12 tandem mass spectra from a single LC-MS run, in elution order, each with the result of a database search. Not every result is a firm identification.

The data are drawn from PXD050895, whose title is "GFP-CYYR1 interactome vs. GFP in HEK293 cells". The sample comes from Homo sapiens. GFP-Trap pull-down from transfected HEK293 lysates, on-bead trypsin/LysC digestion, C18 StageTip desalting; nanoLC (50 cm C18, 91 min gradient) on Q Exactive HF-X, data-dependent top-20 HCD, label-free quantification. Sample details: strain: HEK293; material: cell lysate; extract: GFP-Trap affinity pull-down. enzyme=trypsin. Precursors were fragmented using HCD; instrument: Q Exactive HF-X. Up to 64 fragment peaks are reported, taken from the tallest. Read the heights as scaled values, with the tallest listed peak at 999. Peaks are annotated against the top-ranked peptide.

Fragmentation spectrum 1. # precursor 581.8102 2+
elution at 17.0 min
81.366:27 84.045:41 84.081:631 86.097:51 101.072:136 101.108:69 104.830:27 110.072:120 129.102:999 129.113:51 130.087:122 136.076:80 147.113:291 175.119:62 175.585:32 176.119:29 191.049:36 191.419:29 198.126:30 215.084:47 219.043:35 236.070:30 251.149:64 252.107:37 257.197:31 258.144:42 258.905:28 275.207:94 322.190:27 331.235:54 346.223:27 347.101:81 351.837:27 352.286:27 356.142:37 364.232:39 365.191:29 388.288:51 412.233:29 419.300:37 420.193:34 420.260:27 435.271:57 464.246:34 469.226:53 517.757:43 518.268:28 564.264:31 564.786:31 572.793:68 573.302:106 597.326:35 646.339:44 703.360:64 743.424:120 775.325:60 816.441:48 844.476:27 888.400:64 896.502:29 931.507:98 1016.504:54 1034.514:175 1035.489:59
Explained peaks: 147.113: y1 +K, 275.207: y2 +K, 388.288: y3 +I, 743.424: y6 +PEE, 844.476: y7 +T, 931.507: y8 +S, 1034.514: y9 +C, 517.757: y9²⁺, 420.193: b4, 775.325: b7 +PEE, 888.400: b8 +I, 1016.504: b9 +K, 129.102: y1-H2O, 130.087: y1-NH3, 257.197: y2-H2O, 215.084: b2-NH3, 101.108: a1, 573.302: precursor-NH3²⁺, 356.142: internal PEE, 469.226: internal PEEI, 597.326: internal PEEIK, 84.045: imm E-H2O, 84.081: imm K-NH3, 86.097: imm L/I
Call: KCSTPEEIKK
P(correct): 0.99
Not ruled out: none close
PTMs: none | Measured neutral mass: 1161.606 Da

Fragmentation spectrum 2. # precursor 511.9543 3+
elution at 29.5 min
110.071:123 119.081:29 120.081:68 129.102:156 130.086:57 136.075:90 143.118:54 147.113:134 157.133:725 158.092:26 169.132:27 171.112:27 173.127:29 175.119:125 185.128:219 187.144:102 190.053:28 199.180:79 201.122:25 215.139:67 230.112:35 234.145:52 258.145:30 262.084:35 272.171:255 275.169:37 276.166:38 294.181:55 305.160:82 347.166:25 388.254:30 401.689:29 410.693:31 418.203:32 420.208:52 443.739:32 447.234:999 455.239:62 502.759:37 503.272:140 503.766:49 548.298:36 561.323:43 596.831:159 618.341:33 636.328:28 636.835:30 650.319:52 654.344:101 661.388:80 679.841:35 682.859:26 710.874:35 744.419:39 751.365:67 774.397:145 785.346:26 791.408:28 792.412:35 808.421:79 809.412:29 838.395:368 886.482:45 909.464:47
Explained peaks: 175.119: y1 +R, 276.166: y2 +T, 596.831: y10²⁺, 654.344: y11²⁺ +D, 158.092: y1-NH3, 618.341: b5-NH3, 199.180: a2, 110.071: imm H
Call: LLDHRPVIQGETR
P(correct): 0.90
Not ruled out: none close
PTMs: none | Measured neutral mass: 1532.841 Da

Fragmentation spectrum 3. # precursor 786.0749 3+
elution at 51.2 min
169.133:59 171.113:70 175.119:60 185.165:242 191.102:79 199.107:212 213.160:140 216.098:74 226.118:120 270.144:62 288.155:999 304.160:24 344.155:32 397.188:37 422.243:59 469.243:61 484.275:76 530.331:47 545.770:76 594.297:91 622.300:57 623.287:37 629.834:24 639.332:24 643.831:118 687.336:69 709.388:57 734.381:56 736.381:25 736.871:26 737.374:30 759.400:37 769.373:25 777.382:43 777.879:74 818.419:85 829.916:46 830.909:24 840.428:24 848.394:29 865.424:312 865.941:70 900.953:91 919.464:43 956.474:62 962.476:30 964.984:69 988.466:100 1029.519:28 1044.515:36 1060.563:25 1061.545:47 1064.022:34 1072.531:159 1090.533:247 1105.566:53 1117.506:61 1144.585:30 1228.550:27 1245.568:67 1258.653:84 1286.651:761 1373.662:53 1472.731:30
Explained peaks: 175.119: y1 +R, 304.160: y2 +E, 530.331: y4 +LI, 759.400: y6 +ND, 988.466: y9 +GGD, 1117.506: y10 +E, 1245.568: y11 +Q, 623.287: y11²⁺, 1373.662: y12 +K, 687.336: y12²⁺, 1472.731: y13 +V, 736.871: y13²⁺, 829.916: y15²⁺ +SV, 900.953: y17²⁺ +AA, 964.984: y18²⁺ +Q, 1072.531: y20²⁺ +SQ, 213.160: b2 +VL, 1228.550: y11-NH3, 956.474: y18-NH3²⁺, 1064.022: y20-NH3²⁺, 185.165: a2, 344.155: internal SQQ, 737.374: y13²⁺+i
Call: VLSQQAASVVKQEGGDNDLIER
P(correct): 0.99
Not ruled out: none close
PTMs: none | Measured neutral mass: 2355.203 Da

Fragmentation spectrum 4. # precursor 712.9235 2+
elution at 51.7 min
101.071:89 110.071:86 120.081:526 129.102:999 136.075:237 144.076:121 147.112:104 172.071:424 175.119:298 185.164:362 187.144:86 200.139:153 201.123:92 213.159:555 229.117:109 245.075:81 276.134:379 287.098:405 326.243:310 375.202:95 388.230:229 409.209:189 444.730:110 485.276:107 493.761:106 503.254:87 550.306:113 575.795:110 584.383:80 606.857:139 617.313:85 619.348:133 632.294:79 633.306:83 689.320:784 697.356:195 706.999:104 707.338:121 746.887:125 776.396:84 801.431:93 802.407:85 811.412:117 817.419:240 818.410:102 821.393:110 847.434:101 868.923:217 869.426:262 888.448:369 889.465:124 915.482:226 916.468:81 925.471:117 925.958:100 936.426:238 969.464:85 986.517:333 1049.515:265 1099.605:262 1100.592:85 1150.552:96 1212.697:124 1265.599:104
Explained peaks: 147.112: y1 +K, 584.383: y5, 801.431: y7 +NC, 915.482: y8 +N, 986.517: y9 +A, 493.761: y9²⁺, 1099.605: y10 +L, 550.306: y10²⁺, 1212.697: y11 +I, 606.857: y11²⁺, 213.159: b2 +LV, 326.243: b3 +I, 129.102: y1-H2O, 185.164: a2
Call: LVILANNCPALRK
P(correct): 0.99
Not ruled out: none close
PTMs: none | Measured neutral mass: 1423.832 Da
Likely also present: NGDLDEVKDYVAKGEDVNR, 3+, precursor 712.68. Ions: 172.071: b2, 175.119: y1, 287.098: b3, 388.230: y3, 503.254: y4, 689.320: y6, 817.419: y7, 888.448: y8

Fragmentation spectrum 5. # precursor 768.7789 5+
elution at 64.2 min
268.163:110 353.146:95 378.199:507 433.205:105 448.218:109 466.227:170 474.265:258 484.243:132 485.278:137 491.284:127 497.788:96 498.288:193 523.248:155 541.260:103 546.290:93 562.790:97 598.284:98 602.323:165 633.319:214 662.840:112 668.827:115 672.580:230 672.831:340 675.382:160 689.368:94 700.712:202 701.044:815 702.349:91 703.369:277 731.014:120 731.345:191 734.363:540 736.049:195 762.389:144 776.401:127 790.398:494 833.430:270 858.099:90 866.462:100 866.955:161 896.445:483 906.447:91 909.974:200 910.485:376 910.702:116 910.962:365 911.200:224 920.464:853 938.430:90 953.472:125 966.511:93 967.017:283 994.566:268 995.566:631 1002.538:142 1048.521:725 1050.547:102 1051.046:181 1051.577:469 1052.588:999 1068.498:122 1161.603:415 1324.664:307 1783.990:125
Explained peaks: 474.265: y5, 602.323: y6 +Q, 703.369: y7 +T, 790.398: y8 +S, 953.472: y9 +Y, 1068.498: y10 +D, 1324.664: b12, 662.840: b12²⁺
Call: SLPAVQSDERLQPLLNHLSHSYTGQDYSTQGNVGK
P(correct): 0.60
Not ruled out: none close
Measured neutral mass: 3838.858 Da

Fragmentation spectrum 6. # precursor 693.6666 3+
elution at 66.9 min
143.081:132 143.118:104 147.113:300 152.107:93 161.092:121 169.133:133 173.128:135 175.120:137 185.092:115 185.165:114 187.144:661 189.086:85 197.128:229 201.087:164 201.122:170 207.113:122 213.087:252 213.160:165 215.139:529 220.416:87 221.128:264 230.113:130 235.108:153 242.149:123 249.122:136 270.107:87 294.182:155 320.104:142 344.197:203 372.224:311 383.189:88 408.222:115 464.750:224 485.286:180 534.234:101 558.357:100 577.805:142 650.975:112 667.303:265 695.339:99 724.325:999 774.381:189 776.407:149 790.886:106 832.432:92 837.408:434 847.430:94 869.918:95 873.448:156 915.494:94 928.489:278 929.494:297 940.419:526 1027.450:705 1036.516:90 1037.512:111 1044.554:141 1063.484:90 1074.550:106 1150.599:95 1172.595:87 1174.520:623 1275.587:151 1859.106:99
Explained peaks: 147.113: y1 +K, 294.182: y2 +F, 197.128: y3²⁺ +V, 1063.484: y9, 790.886: y14²⁺, 869.918: y16²⁺ +SA, 650.975: y18³⁺ +PD
Call: AGPDSAGIALYSHEDVCVFK
P(correct): 0.90
Not ruled out: none close
PTMs: none | Measured neutral mass: 2077.978 Da

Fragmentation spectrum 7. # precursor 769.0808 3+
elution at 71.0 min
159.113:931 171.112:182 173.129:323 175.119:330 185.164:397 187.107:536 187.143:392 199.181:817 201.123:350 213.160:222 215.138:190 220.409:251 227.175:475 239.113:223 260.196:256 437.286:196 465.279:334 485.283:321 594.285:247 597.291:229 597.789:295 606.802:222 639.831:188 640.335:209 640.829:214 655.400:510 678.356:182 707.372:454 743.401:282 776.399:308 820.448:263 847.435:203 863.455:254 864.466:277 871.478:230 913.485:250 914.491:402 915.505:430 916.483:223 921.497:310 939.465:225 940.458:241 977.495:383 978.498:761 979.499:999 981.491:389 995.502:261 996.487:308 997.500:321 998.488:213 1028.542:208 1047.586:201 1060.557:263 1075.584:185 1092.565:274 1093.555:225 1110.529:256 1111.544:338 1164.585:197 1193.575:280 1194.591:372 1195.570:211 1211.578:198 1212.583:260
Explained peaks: 594.285: y5, 707.372: y6 +I, 820.448: y7 +I, 921.497: y8 +T, 187.107: b2 +SV, 743.401: b7, 1028.542: b10 +DGI, 159.113: a2
Call: SVEEGKIDGIIDKTIIGDFQK
P(correct): 0.90
Not ruled out: none close
PTMs: none | Measured neutral mass: 2304.221 Da

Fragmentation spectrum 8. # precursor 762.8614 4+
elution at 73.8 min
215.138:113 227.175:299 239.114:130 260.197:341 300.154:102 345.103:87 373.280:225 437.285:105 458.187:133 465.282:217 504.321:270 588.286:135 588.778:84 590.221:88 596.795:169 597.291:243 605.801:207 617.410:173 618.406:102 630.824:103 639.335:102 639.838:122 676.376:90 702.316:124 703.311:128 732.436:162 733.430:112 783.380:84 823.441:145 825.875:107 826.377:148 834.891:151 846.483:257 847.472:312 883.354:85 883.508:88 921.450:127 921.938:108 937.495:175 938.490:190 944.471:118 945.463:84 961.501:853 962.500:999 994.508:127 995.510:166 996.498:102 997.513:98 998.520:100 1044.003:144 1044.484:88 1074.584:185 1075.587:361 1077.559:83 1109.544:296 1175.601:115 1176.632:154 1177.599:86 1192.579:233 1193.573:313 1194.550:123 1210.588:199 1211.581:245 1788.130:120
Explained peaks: 783.380: y13²⁺, 921.450: y15²⁺ +FE, 1044.003: y18²⁺ +SSA
Call: QKEFTDNVSSAFEQDDFEEAKEILTK
P(correct): 0.60
Not ruled out: none close
Measured neutral mass: 3047.416 Da
Likely also present: IITHPNFNGNTLDNDIMLIK, 3+, precursor 761.73. Ions: 227.175: b2, 260.197: y2, 373.280: y3, 465.282: b4, 504.321: y4, 617.410: y5, 676.376: b6, 732.436: y6, 823.441: b7, 937.495: b8, 961.501: y8, 994.508: b9, 1074.584: y9

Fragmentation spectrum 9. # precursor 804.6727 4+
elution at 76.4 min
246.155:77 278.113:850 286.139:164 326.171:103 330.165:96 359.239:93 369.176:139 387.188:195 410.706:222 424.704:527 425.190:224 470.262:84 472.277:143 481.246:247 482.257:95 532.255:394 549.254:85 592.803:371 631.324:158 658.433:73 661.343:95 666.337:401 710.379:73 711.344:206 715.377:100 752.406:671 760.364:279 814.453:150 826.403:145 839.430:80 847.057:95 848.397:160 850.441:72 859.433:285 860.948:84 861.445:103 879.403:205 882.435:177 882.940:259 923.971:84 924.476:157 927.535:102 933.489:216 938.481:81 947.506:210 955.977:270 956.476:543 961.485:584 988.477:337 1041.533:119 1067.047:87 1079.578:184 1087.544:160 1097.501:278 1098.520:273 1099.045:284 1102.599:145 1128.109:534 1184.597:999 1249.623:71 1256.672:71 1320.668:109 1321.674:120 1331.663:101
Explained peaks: 814.453: y7, 927.535: y8 +L, 1079.578: y19²⁺, 1128.109: y20²⁺ +P, 752.406: y20³⁺, 711.344: b7, 848.397: b8 +H, 424.704: b8²⁺, 961.485: b9 +L, 481.246: b9²⁺, 839.430: b23³⁺, 715.377: y12-NH3²⁺, 933.489: a9, 330.165: internal DLT
Call: APRGEEAHLPPVSDLTVEFDKLNLQNIGR
P(correct): 0.90
Not ruled out: none close
PTMs: none | Measured neutral mass: 3214.662 Da

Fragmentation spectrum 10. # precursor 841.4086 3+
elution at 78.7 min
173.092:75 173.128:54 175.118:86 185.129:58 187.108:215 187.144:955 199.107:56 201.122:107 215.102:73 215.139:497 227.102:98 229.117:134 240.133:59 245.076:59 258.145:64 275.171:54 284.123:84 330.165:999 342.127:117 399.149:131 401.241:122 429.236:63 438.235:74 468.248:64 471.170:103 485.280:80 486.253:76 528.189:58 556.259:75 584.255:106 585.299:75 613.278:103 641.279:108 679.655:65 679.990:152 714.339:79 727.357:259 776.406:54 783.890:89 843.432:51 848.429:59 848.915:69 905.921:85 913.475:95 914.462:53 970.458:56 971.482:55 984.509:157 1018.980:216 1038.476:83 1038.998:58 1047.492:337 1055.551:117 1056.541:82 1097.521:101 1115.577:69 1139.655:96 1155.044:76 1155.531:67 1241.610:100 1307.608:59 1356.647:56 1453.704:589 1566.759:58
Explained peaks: 275.171: y2 +QK, 438.235: y3 +Y, 585.299: y4 +F, 714.339: y5 +E, 913.475: y7 +AK, 984.509: y8 +A, 1055.551: y9 +A, 1241.610: y10 +W, 1356.647: y11 +D, 1453.704: y12 +P, 727.357: y12²⁺, 783.890: y13²⁺ +L, 848.429: y14²⁺ +E, 905.921: y15²⁺ +D, 970.458: y16²⁺ +E, 1018.980: y17²⁺ +P, 1047.492: y18²⁺ +G, 215.139: b2 +TL, 330.165: b3 +D, 429.236: b4 +V, 486.253: b5 +G, 258.145: y2-NH3, 1038.476: y18-H2O²⁺, 1038.998: y18-NH3²⁺, 468.248: b5-H2O, 187.144: a2, 401.241: a4, 187.108: internal DV-CO, 199.107: internal PE-CO, 201.122: internal LD-CO, 215.102: internal DV, 227.102: internal PE, 229.117: internal LD, 245.076: internal ED, 284.123: internal GPE, 342.127: internal PED, 399.149: internal GPED, 471.170: internal PEDE, 584.255: internal PEDEL
Call: TLDVGPEDELPDWAAAKEFYQK
P(correct): 0.99
Not ruled out: none close
PTMs: none | Measured neutral mass: 2521.204 Da

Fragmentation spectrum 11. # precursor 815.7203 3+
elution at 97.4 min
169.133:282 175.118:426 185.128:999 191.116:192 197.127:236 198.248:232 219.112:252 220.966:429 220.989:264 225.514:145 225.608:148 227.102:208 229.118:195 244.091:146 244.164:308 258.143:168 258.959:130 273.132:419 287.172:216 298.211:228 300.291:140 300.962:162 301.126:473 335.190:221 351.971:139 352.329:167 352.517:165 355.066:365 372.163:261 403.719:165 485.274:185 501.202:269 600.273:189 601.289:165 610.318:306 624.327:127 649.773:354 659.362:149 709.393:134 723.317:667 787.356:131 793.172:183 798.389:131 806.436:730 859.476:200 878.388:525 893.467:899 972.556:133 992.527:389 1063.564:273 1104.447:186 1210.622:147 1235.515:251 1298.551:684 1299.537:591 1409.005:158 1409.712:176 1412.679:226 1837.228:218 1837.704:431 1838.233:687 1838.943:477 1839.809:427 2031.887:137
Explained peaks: 610.318: y5, 709.393: y6 +V, 806.436: y7 +P, 403.719: y7²⁺, 893.467: y8 +S, 992.527: y9 +V, 1063.564: y10 +A, 1210.622: y11 +F, 301.126: b2 +NW, 372.163: b3 +A, 501.202: b4 +E, 600.273: b5 +V, 1104.447: b10, 1235.515: b11 +M, 258.143: y2-NH3, 273.132: a2, 244.091: internal GEG
Call: NWAEVFGEGNMFAVSPVSTFQK
P(correct): 0.99
Not ruled out: none close
PTMs: none | Measured neutral mass: 2444.139 Da

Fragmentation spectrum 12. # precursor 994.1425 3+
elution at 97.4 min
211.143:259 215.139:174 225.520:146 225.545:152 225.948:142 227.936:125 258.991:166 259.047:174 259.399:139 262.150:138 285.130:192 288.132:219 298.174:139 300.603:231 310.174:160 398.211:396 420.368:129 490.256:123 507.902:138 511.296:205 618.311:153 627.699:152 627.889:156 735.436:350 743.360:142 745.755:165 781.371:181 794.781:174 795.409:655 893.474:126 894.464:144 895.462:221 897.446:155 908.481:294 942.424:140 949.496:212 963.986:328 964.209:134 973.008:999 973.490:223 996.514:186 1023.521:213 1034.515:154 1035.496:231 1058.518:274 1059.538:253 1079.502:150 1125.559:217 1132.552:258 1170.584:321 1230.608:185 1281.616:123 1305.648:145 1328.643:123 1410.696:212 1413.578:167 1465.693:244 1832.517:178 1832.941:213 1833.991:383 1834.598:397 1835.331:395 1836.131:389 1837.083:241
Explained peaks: 795.409: y6, 908.481: y7 +L, 1023.521: y8 +D, 1170.584: y9 +F, 1328.643: y11 +GT, 285.130: b2 +FH, 398.211: b3 +L, 511.296: b4 +L, 897.446: b8, 996.514: b9 +V, 1125.559: b10 +E
Call: FHLLPGTMVEGPEEDGTFDLPFQFTR
P(correct): 0.90
Not ruled out: none close
PTMs: none | Measured neutral mass: 2979.406 Da